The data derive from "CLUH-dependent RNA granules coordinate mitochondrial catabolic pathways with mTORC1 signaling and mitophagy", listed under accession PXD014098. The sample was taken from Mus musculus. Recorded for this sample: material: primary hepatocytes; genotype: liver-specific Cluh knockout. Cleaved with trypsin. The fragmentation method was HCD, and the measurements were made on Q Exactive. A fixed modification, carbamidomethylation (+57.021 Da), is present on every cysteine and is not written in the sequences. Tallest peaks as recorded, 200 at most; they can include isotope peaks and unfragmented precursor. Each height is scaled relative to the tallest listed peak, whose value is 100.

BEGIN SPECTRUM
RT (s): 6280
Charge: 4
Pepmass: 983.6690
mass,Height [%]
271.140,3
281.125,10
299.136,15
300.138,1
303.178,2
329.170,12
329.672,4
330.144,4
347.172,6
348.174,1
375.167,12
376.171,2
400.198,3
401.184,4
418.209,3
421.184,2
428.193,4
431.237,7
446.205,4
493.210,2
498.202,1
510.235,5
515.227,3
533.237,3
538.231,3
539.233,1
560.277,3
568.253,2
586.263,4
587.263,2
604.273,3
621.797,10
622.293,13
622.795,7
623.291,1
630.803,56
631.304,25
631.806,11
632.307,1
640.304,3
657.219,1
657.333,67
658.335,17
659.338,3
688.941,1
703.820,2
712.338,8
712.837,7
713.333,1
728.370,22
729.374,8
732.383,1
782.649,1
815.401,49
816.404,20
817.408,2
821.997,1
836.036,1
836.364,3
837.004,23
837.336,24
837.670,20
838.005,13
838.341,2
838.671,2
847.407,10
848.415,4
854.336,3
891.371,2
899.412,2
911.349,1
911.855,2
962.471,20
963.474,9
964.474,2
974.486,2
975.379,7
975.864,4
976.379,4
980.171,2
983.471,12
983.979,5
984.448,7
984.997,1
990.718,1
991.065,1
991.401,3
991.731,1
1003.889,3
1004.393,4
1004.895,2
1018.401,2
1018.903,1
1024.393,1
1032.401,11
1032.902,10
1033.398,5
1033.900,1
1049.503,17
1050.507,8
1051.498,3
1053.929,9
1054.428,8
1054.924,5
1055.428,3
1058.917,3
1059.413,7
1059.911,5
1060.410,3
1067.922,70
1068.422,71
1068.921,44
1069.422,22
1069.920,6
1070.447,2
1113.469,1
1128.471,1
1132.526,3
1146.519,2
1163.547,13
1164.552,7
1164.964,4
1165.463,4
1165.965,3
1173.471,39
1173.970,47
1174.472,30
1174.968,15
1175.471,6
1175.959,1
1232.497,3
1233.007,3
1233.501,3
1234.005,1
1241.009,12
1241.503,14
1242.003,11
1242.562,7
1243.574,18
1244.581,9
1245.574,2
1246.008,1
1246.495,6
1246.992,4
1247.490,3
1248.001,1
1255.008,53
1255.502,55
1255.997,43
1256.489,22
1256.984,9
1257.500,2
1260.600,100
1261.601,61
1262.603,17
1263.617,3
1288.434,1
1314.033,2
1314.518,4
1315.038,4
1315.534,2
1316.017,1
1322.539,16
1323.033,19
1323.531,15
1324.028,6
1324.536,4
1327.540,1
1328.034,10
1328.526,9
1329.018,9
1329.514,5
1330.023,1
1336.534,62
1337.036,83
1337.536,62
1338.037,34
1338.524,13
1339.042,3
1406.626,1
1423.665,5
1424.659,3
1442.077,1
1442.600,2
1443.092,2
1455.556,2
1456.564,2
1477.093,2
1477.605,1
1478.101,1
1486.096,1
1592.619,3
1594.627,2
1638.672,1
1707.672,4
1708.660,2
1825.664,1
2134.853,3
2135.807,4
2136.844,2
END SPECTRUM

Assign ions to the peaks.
{"303.178": "y2+", "431.237": "y3+", "560.277": "y4+", "657.333": "y5+", "329.170": "y5++", "728.370": "y6+", "815.401": "y7+", "962.471": "y8+", "1049.503": "y9+", "1163.547": "y10+", "1260.600": "y11+", "630.803": "y11++", "1423.665": "y12+", "712.338": "y12++", "899.412": "y15++", "732.383": "b6+", "847.407": "b7+", "1592.619": "b13+", "1707.672": "b14+", "854.336": "b14++", "911.349": "b15++", "975.379": "b16++", "1003.889": "b17++", "1032.401": "b18++", "2134.853": "b19+", "1067.922": "b19++", "1173.471": "b21++", "782.649": "b21+++", "1255.008": "b22++", "837.004": "b22+++", "1336.534": "b23++", "891.371": "b23+++", "1442.077": "b25++", "640.304": "y5-NH3+", "1146.519": "y10-NH3+", "1243.574": "y11-NH3+", "621.797": "y11-H2O++", "622.293": "y11-NH3++", "1406.626": "y12-NH3+", "703.820": "y12-NH3++", "1058.917": "b19-H2O++", "1059.413": "b19-NH3++", "1164.964": "b21-NH3++", "1246.008": "b22-H2O++", "1246.495": "b22-NH3++", "1327.540": "b23-H2O++", "1328.034": "b23-NH3++", "1477.093": "b26-NH3++", "281.125": "PNS-H2O internal", "299.136": "PNS internal", "375.167": "PNY internal", "446.205": "APNY internal", "533.237": "PNSFS internal", "538.231": "PNYY internal", "604.273": "PNSFSA internal", "300.138": "PNS internal iso1", "329.672": "y5++ iso1", "376.171": "PNY internal iso1", "539.233": "PNYY internal iso1", "622.795": "y11-NH3++ iso1", "623.291": "y11-NH3++ iso2", "631.304": "y11++ iso1", "631.806": "y11++ iso2", "632.307": "y11++ iso3", "658.335": "y5+ iso1", "659.338": "y5+ iso2", "712.837": "y12++ iso1", "713.333": "y12++ iso2", "729.374": "y6+ iso1", "816.404": "y7+ iso1", "817.408": "y7+ iso2", "837.336": "b22+++ iso1", "837.670": "b22+++ iso2", "838.005": "b22+++ iso3", "848.415": "b7+ iso1", "911.855": "b15++ iso1", "963.474": "y8+ iso1", "964.474": "y8+ iso2", "1004.393": "b17++ iso1", "1004.895": "b17++ iso2", "1032.902": "b18++ iso1", "1033.398": "b18++ iso2", "1033.900": "b18++ iso3", "1050.507": "y9+ iso1", "1059.911": "b19-NH3++ iso1", "1060.410": "b19-NH3++ iso2", "1068.422": "b19++ iso1", "1068.921": "b19++ iso2", "1069.422": "b19++ iso3", "1164.552": "y10+ iso1", "1165.463": "b21-NH3++ iso1", "1165.965": "b21-NH3++ iso2", "1173.970": "b21++ iso1", "1174.472": "b21++ iso2", "1174.968": "b21++ iso3", "1244.581": "y11-NH3+ iso1", "1245.574": "y11-NH3+ iso2", "1246.992": "b22-NH3++ iso1", "1247.490": "b22-NH3++ iso2", "1248.001": "b22-NH3++ iso3", "1255.502": "b22++ iso1", "1255.997": "b22++ iso2", "1256.489": "b22++ iso3", "1261.601": "y11+ iso1", "1262.603": "y11+ iso2", "1263.617": "y11+ iso3", "1328.526": "b23-NH3++ iso1", "1329.018": "b23-NH3++ iso2", "1329.514": "b23-NH3++ iso3", "1337.036": "b23++ iso1", "1337.536": "b23++ iso2", "1338.037": "b23++ iso3", "1424.659": "y12+ iso1", "1477.605": "b26-NH3++ iso1", "1478.101": "b26-NH3++ iso2"}

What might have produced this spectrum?
* VANYQRDGPM[Oxidation]CM[Oxidation]HDNQGGAPNYYPNSFSAPEQQR (99%)

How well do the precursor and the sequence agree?
The error is -1.6 ppm relative to the theoretical m/z of 983.6706.